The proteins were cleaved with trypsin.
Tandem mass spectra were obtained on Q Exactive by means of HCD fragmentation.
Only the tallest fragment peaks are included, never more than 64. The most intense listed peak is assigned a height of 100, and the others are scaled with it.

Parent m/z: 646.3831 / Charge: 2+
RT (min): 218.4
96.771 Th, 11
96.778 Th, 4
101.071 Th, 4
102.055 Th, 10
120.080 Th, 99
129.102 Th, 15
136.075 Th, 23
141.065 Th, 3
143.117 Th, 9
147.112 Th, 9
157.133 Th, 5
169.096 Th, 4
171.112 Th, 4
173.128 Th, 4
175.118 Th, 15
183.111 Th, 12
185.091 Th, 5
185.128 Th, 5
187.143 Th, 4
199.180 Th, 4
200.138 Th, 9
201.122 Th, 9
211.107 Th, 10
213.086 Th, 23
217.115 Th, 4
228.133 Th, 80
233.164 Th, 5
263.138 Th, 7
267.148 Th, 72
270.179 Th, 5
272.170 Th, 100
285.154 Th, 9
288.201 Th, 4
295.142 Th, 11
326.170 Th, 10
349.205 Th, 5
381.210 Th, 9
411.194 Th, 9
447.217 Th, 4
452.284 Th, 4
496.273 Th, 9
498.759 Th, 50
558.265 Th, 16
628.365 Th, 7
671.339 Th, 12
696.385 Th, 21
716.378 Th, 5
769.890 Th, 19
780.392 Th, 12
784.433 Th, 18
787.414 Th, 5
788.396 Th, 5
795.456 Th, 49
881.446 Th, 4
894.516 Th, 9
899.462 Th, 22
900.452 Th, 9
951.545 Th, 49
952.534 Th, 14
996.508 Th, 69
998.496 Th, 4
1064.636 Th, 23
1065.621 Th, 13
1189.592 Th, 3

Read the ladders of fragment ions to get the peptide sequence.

The precursor's neutral mass is 1290.752 Da, given m/z 646.3831 and charge 2+.

y ladder as read from the C-terminus, with water plus a proton (19.018) as the base:
y1 147.112: +128.094 = K
y3 349.205: +202.093 = a gap that could be A + M, or T + T
y4 496.273: +147.068 = F
y6 696.385: +200.112 = a gap that could be L/I + S, or T + V
y7 795.456: +99.071 = V
y8 894.516: +99.060 = V
y9 951.545: +57.029 = G
y10 1064.636: +113.091 = L/I
From the final y ion to the whole peptide (MH+): 227.12 = a gap that could be A + R, or L/I + N, or Q + V

The steps fix <gap 227.12>LGVV<gap 200.112>F<gap 202.093>K, where a mass stands for residues that they leave open. L = Leu or Ile.

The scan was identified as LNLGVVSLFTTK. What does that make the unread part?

The gap of 227.12 is LN, calculated 227.127.
The gap of 200.112 is SL, calculated 200.116.
The gap of 202.093 is TT, calculated 202.095.
The peptide's calculated mass is 1290.755 Da.

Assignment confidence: confident, 99%
Annotated peaks: {"y(1) +K": 147.112, "y(3) +TT": 349.205, "y(4) +F": 496.273, "y(6) +SL": 696.385, "y(7) +V": 795.456, "y(8) +V": 894.516, "y(9) +G": 951.545, "y(10) +L": 1064.636, "b(2) +LN": 228.133, "y(1)-H2O": 129.102, "b(2)-NH3": 211.107, "b(4)-NH3": 381.210, "a(2)": 200.138, "int LGV": 270.179, "int NLG": 285.154, "imm(F)": 120.080}